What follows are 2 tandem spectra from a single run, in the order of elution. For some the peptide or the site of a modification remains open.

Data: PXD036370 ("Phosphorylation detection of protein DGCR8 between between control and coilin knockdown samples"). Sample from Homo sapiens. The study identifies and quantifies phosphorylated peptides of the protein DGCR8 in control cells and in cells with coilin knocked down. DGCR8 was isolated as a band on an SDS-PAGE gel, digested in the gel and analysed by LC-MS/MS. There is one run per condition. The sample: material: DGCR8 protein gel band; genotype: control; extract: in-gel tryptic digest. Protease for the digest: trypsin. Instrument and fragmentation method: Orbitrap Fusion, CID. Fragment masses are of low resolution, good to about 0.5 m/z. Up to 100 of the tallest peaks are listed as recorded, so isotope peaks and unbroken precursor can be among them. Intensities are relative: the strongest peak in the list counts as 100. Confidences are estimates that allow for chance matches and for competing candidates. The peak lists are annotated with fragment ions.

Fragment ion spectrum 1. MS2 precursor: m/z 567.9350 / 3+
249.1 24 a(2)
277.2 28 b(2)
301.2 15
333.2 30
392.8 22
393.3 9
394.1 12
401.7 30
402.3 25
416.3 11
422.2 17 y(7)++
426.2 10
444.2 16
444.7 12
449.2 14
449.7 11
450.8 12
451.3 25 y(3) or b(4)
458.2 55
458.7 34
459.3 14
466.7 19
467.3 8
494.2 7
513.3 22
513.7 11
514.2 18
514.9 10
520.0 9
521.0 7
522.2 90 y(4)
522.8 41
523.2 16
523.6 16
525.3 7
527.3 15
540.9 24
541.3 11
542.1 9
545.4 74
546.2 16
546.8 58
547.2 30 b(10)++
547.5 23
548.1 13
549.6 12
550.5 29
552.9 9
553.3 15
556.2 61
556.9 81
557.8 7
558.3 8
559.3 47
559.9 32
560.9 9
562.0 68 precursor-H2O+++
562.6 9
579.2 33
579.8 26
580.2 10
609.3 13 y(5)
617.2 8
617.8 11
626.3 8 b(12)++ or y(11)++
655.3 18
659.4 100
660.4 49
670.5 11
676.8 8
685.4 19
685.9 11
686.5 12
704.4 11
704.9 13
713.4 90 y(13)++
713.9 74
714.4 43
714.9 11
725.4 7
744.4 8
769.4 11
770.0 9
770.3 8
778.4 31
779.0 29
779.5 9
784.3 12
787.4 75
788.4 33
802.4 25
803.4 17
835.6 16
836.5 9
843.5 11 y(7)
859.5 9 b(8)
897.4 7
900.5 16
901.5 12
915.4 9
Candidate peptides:
  FESSSHAISM(+15.99)SAYLR - unlikely, 30%
  something else - likely, 70%

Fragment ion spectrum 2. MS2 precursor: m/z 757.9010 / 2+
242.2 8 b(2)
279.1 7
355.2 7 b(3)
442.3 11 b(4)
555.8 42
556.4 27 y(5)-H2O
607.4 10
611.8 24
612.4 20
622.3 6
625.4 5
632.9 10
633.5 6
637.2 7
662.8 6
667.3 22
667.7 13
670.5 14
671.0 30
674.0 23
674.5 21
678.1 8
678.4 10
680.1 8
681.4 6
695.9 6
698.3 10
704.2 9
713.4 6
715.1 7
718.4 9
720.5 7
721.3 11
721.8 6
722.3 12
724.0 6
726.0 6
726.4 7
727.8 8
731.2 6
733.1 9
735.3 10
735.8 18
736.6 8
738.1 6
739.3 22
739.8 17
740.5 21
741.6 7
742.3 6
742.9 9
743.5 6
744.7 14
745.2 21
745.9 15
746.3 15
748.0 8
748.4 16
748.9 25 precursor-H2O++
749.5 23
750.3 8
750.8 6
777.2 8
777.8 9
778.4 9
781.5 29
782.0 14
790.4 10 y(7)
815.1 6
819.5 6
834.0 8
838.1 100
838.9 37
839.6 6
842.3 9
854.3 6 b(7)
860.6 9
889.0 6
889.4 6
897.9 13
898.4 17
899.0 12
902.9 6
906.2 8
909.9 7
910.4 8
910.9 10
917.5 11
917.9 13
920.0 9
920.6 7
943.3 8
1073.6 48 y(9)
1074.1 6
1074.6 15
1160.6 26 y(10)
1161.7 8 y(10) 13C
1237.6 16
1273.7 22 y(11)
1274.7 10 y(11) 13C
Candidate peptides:
  LQLSPWESSVVNR - unlikely, 35%
  something else - likely, 65%